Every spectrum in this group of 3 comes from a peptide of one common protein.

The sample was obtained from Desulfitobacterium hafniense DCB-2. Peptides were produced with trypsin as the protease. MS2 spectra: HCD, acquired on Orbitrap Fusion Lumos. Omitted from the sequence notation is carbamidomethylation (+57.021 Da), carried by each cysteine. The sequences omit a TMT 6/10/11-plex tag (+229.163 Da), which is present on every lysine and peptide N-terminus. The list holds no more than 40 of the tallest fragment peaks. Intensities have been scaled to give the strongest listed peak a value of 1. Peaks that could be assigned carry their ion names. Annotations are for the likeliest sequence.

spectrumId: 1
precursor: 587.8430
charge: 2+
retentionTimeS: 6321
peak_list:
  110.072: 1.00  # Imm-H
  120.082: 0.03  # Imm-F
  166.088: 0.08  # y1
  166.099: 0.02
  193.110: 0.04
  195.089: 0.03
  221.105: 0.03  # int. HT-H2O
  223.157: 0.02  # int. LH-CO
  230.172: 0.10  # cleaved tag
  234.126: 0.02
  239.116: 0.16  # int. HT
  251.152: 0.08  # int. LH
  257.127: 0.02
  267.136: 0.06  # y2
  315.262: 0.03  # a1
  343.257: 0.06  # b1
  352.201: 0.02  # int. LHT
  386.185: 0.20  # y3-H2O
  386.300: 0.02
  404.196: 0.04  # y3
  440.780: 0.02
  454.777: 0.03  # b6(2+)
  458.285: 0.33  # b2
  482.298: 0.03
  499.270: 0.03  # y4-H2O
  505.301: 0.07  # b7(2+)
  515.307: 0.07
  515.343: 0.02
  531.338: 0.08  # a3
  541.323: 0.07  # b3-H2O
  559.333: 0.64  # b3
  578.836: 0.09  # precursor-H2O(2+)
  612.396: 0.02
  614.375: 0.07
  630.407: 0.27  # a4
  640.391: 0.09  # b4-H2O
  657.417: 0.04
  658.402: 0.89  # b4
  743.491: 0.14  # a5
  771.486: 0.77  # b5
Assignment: LDTVLHTF (prob. 99%)

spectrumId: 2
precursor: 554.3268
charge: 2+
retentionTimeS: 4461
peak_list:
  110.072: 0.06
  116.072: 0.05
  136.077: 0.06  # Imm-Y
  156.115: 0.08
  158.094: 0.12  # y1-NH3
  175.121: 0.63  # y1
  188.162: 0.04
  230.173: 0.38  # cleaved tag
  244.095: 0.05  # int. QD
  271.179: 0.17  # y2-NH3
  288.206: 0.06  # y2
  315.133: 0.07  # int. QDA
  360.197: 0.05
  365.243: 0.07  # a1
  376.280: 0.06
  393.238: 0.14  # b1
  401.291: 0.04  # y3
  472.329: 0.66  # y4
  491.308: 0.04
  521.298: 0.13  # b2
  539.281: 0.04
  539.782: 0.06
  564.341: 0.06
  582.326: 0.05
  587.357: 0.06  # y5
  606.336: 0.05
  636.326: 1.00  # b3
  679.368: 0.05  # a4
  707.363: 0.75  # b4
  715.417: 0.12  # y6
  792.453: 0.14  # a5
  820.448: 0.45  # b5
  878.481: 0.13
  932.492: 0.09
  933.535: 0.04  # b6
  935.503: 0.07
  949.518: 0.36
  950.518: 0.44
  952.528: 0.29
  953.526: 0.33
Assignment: YQDALLR (prob. 99%)

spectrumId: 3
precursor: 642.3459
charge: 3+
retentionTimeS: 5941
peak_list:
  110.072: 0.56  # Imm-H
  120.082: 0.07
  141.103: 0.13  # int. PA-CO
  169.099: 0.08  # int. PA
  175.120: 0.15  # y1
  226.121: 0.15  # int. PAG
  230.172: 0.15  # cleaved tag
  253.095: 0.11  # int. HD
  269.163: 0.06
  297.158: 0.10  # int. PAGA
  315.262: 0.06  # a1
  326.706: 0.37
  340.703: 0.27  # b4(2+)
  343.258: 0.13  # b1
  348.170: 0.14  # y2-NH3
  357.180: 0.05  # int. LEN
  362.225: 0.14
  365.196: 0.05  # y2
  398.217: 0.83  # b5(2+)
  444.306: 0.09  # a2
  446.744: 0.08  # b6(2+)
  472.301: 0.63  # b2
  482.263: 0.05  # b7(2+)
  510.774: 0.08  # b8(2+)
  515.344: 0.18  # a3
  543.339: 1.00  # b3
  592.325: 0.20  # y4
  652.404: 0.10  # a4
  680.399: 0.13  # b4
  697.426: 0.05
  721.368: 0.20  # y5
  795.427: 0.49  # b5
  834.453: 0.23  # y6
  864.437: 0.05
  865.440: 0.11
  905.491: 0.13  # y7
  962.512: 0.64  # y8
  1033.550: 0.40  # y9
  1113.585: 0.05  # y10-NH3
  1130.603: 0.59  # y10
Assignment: LEAHDPAGALENLW(+3.99)R (prob. 90%)

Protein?
Methionine--tRNA ligase (metG, B8FY31).

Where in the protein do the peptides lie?
YQDALLR (166-172), LEAHDPAGALENLWR (398-412), LDTVLHTF (439-446).

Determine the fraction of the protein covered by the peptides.
30 of 647 residues (5%).